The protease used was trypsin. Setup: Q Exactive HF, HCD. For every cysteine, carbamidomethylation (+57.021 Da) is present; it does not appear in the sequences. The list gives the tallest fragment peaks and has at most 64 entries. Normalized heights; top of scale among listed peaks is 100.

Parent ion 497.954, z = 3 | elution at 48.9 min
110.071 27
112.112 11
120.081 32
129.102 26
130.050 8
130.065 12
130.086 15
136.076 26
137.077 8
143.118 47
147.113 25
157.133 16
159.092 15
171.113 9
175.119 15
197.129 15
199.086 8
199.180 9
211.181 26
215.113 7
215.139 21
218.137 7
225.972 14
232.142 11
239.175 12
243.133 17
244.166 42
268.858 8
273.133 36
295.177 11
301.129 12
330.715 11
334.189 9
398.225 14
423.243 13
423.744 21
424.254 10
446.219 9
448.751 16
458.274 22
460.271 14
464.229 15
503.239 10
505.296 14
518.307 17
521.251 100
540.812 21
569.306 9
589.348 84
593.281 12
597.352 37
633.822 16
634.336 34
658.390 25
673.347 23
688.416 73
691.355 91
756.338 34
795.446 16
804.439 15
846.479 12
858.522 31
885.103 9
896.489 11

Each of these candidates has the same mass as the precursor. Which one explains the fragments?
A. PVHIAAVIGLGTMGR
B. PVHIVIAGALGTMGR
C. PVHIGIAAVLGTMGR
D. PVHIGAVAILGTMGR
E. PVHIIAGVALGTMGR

The answer is A.

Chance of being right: 99%
Peak identities:
110.071,H immonium
143.118,internal AV-CO
171.113,internal AV
175.119,y1
197.129,b2
215.113,y2-NH3
232.142,y2
295.177,b6^2+
334.189,b3
446.219,y4-H2O
464.229,y4
503.239,y5-H2O
518.307,b5
521.251,y5
589.348,b6
634.336,y6
673.347,y7-H2O
688.416,b7
691.355,y7
804.439,y8
858.522,b9